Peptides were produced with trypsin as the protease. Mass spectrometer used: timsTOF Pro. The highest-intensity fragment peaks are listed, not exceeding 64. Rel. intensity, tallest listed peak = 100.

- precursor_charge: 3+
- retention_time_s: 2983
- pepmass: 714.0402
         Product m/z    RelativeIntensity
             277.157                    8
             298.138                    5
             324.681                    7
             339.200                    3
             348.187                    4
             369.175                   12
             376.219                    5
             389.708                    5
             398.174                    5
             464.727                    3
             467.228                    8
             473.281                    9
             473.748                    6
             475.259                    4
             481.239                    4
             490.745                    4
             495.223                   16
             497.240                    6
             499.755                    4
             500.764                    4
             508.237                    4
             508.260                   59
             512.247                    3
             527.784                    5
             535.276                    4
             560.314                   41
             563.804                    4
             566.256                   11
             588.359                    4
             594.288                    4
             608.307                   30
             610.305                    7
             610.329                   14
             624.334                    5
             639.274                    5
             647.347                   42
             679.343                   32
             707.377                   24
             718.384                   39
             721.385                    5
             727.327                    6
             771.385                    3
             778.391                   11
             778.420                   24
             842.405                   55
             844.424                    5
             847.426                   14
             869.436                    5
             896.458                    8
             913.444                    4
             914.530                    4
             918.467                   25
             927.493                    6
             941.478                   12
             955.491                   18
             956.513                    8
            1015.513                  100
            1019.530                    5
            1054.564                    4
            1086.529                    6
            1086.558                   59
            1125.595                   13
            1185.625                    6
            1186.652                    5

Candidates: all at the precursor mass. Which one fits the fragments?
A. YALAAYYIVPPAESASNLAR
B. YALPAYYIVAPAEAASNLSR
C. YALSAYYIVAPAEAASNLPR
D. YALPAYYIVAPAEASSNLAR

Best fit: D

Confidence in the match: confident
Fragment ions:
| m/z | ion |
|---|---|
| 277.157 | internal YI |
| 298.138 | internal PAE |
| 339.200 | internal VAPA |
| 348.187 | b3 |
| 369.175 | internal APAE |
| 376.219 | internal YIV |
| 473.281 | y4 |
| 495.223 | internal PAYY |
| 499.755 | y10-NH3^2 |
| 508.260 | y10^2 |
| 560.314 | y5 |
| 608.307 | internal PAYYI |
| 647.347 | y6 |
| 679.343 | b6 |
| 707.377 | internal PAYYIV |
| 718.384 | y7 |
| 842.405 | b7 |
| 847.426 | y8 |
| 918.467 | y9 |
| 927.493 | a8 |
| 955.491 | b8 |
| 1015.513 | y10 |
| 1054.564 | b9 |
| 1086.558 | y11 |
| 1125.595 | b10 |
| 1185.625 | y12 |